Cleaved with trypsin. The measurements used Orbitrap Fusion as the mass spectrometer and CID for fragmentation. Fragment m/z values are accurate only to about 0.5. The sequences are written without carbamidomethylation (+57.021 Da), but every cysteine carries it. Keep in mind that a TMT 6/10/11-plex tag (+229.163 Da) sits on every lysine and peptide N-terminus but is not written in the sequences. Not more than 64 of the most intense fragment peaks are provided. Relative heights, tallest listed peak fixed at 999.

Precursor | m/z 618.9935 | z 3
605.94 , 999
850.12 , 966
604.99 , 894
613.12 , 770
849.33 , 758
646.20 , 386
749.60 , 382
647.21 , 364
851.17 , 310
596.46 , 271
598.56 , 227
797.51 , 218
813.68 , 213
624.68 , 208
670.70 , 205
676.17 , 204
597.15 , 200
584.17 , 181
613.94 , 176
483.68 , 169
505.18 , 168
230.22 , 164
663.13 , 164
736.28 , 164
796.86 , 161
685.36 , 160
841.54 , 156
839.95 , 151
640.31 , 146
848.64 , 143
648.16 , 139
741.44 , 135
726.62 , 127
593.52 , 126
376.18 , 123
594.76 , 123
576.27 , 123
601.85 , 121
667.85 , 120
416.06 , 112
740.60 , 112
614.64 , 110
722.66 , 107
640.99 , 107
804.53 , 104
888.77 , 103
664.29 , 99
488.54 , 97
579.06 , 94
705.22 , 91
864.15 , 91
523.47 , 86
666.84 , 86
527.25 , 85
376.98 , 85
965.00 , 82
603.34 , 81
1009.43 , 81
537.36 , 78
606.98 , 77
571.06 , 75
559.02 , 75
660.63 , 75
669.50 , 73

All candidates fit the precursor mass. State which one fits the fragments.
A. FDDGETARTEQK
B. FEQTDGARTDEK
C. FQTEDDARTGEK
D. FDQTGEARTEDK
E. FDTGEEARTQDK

It's C: FQTEDDARTGEK.

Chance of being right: 90%
Assigned peaks: 605.94 -> b3; 850.12 -> b5; 613.12 -> precursor-H2O^3; 851.17 -> b5+i; 676.17 -> y10^2 or b10^2; 505.18 -> y2 or b2; 663.13 -> y4; 376.18 -> y1; 666.84 -> b10-H2O^2 or y10-H2O^2; 606.98 -> b3+i